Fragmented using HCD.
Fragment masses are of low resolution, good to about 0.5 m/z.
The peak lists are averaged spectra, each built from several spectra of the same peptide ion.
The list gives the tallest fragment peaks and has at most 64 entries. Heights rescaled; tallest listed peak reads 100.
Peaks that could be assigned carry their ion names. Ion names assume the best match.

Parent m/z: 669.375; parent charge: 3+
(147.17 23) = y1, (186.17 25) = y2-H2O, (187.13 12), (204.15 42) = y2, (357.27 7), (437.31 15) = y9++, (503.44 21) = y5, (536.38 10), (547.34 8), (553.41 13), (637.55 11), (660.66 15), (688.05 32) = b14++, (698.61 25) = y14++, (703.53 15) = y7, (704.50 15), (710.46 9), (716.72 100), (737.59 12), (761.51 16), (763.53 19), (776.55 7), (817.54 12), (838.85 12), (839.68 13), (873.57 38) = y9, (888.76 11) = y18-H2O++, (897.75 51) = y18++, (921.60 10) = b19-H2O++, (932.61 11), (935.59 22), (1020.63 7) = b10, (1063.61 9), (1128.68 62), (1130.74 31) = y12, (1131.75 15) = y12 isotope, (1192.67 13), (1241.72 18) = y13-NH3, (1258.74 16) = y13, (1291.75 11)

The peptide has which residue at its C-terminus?
K = lysine.

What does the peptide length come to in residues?
Length: 20 residues.

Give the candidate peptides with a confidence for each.
IVVPMAHQGSILGAEVTVGK
P(correct): 99%
Not ruled out: nothing close

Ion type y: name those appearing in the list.
y1, y2, y5, y7, y9, y12, y13, y14 and y18.